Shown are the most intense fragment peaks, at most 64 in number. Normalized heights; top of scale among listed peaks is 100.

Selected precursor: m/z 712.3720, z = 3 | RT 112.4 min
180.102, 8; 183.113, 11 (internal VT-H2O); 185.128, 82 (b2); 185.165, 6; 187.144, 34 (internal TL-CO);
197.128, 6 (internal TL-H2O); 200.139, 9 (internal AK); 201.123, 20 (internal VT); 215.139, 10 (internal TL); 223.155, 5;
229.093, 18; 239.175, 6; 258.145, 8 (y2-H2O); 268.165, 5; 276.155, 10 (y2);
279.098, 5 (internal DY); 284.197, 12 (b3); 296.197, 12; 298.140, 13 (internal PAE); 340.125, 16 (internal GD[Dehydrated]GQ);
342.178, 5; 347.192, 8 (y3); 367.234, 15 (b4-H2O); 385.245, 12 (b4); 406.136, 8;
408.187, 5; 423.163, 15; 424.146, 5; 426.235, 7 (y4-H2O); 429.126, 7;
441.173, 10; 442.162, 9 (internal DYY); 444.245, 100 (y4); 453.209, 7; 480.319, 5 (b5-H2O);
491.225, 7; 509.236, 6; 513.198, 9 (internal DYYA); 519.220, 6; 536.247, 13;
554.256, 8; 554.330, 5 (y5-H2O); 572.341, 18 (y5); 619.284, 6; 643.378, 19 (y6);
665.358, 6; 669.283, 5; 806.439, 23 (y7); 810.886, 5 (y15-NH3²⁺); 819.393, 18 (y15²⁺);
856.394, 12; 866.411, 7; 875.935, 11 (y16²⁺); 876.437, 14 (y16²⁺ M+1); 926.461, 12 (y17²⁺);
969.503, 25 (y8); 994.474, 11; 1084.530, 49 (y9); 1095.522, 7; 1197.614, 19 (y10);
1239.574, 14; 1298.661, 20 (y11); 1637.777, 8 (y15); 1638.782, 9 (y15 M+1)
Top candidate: AIVTLGD[Dehydrated]GQTIDYYAKPAEK (0.80); else none of these (0.20)
Measured neutral mass: 2134.094 Da

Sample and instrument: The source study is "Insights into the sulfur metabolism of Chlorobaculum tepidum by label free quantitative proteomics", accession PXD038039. Sample organism: Chlorobaculum tepidum TLS. The proteins underwent trypsin digestion. The data were collected using HCD fragmentation.